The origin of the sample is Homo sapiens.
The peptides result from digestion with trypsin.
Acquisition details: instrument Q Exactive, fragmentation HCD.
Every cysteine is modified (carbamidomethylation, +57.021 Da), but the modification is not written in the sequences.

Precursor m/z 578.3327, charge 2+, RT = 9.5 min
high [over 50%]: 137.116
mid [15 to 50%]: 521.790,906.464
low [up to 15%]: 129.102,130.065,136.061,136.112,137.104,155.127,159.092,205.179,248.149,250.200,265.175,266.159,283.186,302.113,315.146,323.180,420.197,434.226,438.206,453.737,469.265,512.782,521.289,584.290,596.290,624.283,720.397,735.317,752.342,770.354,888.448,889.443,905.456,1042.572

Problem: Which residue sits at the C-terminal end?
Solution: K (lysine).

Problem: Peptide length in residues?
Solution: The peptide is 9 residues long.

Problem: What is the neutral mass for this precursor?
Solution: The expression (m/z − 1.00728) × 2 evaluates to 1154.651 Da.

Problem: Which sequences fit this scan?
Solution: IK(+8)GEK(+8)DWQK(+8) (prob. 0.99)

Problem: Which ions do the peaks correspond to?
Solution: y1 +K(+8) = 155.13, y2 +Q = 283.19, y3 +W = 469.27, y4 +D = 584.29, y5 +K(+8) = 720.40, y7 +GE = 906.46, y7++ = 453.74, y8 +K(+8) = 1042.57, y8++ = 521.79, b2 +IK(+8) = 250.20, y1-H2O = 137.12, y2-H2O = 265.18, y2-NH3 = 266.16, y7-H2O = 888.45, y7-NH3 = 889.44, y8-H2O++ = 512.78, internal DW = 302.11, internal WQ = 315.15, internal K(+8)GE = 323.18, internal GEK(+8)D = 438.21, imm. W = 159.09

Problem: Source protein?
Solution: DNA topoisomerase 1 (TOP1, P11387), residues 435 to 443.

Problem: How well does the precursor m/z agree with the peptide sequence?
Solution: The m/z should be 578.3328 in theory, so the error is -0.1 ppm.

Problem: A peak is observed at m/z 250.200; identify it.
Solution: For m/z 250.200, the assignment is b2: the first 2 residues (IK), charge 1+.

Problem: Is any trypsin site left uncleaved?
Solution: Zero missed sites.